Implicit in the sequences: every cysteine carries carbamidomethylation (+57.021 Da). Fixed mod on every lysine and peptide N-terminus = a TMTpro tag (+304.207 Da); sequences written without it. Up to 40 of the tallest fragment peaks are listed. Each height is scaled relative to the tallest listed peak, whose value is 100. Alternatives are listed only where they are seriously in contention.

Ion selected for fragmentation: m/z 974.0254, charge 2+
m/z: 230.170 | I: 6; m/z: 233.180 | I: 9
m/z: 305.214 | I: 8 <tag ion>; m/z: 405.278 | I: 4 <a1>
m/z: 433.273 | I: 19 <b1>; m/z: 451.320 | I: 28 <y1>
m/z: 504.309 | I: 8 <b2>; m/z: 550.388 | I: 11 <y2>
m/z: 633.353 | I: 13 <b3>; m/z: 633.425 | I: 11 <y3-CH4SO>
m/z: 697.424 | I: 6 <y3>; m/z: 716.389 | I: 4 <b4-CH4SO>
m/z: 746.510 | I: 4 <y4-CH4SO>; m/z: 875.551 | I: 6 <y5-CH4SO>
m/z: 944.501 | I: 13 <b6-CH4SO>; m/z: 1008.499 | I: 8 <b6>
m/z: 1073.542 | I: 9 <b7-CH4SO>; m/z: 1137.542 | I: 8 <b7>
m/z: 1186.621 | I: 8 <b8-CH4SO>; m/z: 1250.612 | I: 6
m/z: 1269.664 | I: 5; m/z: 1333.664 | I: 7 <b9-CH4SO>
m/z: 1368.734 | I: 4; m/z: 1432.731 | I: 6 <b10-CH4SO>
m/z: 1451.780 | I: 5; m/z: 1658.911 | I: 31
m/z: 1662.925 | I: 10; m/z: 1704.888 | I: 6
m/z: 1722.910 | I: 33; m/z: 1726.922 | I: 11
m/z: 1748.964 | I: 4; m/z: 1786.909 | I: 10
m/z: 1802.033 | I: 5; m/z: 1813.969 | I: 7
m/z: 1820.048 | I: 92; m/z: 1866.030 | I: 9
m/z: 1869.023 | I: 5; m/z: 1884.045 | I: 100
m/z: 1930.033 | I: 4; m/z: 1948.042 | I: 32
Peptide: QAEM(ox)LDELM(ox)VK (prob. 0.99)
Chemical formula: C71[13C]14H145N15[15N]4O27S2
Precursor mass error: +0.6 ppm
Bond coverage: 8 of 10
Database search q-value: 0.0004
From protein: Adenylate kinase 3 (AK2, A0A9F2RBZ2)
Residues: 59-69
Protein's organism: Python bivittatus
Observed mass: 1946.036 Da

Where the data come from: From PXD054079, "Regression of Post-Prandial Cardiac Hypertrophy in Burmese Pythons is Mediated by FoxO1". The sample analysed here came from Python bivittatus. Sample conditions: material: heart ventricle tissue; mixed: pooled feeding timepoints (TMT multiplex). Digestion of the proteins employed trypsin. Mass spectrometer: Q Exactive HF-X. Note that fragments of known charge are reported as if singly charged.